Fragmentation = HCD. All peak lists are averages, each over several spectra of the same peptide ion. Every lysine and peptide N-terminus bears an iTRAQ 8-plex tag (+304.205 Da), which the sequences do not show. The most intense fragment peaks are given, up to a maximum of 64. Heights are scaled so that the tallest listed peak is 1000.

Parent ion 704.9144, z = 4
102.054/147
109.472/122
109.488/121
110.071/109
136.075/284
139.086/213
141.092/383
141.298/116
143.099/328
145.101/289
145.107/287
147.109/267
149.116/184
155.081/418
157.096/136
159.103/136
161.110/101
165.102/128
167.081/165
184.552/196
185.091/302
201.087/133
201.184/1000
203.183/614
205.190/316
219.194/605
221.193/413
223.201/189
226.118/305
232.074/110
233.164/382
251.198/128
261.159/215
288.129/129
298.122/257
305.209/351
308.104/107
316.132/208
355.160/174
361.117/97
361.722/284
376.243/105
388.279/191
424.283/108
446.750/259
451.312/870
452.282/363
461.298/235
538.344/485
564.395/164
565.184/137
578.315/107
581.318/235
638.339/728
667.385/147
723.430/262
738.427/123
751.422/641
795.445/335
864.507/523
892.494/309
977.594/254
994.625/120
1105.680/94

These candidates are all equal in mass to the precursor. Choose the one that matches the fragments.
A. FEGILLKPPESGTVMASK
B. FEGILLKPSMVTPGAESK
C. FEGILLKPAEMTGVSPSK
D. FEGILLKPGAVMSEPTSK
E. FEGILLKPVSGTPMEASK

FEGILLKPSMVTPGAESK, choice B. Count of matched b and y ions: 9 for A, 13 for B, 9 for C, 8 for D and 10 for E.

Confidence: secure
Peak identities:
102.054: immonium E
226.118: internal-PGA
261.159: y2-NH3²⁺
298.122: internal-PSM-H2O
305.209: cleaved tag
316.132: internal-PSM
355.160: internal-PGAE
424.283: a1
446.750: y6²⁺
451.312: y1
452.282: b1
538.344: y2
581.318: b2
638.339: b3
667.385: y3
723.430: a4
738.427: y4
751.422: b4
795.445: y5
864.507: b5
892.494: y6
977.594: b6